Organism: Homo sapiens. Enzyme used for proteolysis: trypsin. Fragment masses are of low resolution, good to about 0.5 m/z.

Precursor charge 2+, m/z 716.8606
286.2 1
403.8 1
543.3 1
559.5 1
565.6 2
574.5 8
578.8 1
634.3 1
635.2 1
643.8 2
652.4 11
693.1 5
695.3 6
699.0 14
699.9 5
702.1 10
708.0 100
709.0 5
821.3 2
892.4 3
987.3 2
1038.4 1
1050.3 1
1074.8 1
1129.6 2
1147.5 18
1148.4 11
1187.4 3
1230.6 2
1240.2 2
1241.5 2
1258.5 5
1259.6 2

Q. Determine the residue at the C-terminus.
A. Arginine, written R.

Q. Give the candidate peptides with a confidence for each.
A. [Acetyl]-SRPGTASSSGGSIAR - 85%

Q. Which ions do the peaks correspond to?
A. y9 821.3, y10 892.4, y13 1147.5, y13^2+ 574.5, y14^2+ 652.4, b7 699.0, b13 1187.4, b14 1258.5, y13-18 1129.6, precursor-18^2+ 708.0, b7 isotope 699.9, y13 isotope 1148.4, b14 isotope 1259.6

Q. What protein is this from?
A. Nuclear receptor corepressor 2 (NCOR2, Q9Y618), residues 1510 to 1524.

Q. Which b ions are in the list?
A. b7, b13 and b14.

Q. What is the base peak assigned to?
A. The ion at m/z 708.0 is precursor-18^2+, corresponding to the whole peptide after loss of water.